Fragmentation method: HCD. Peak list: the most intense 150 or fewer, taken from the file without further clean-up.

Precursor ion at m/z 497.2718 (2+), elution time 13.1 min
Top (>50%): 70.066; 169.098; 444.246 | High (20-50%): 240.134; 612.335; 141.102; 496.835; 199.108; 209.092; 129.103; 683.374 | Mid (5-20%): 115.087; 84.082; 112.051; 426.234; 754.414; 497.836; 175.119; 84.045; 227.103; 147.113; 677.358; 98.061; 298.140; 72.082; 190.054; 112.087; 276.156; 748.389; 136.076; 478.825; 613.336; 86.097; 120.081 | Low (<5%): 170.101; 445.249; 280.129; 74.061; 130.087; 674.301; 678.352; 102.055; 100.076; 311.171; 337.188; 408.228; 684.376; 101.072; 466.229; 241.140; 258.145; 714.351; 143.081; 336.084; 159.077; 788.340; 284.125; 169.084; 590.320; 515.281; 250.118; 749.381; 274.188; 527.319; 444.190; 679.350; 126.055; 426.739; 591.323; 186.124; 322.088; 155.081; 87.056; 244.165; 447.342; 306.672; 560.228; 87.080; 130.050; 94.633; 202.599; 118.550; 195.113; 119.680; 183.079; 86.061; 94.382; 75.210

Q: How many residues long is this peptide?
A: It contains 11 residues.

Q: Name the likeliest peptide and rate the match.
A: PAAAAPAEAPK, almost certain, 99%

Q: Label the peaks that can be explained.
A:
| m/z | ion |
|---|---|
| 70.066 | immonium P |
| 84.045 | immonium E-H2O |
| 84.082 | immonium K-NH3 |
| 102.055 | immonium E |
| 115.087 | internal AA-CO |
| 129.103 | y1-H2O |
| 130.087 | y1-NH3 |
| 141.102 | a2 |
| 143.081 | internal AA |
| 147.113 | y1 |
| 169.098 | b2 |
| 170.101 | b2 iso1 |
| 240.134 | b3 |
| 241.140 | b3 iso1 |
| 244.165 | y2 |
| 258.145 | y5^2 |
| 280.129 | internal PAE-H2O |
| 298.140 | internal PAE |
| 306.672 | y6^2 |
| 311.171 | b4 |
| 426.234 | y4-H2O |
| 444.246 | y4 |
| 445.249 | y4 iso1 |
| 466.229 | internal PAEAP |
| 515.281 | y5 |
| 612.335 | y6 |
| 613.336 | y6 iso1 |
| 683.374 | y7 |
| 684.376 | y7 iso1 |
| 754.414 | y8 |

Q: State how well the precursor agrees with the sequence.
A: Theoretical m/z 497.2718; mass error 0.0 ppm.

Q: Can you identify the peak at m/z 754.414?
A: You are looking at y8 at m/z 754.414, which corresponds to the last 8 residues (AAPAEAPK), charge 1+.

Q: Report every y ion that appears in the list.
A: y1, y2, y4, y5, y6, y7 and y8.

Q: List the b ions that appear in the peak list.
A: b2, b3 and b4.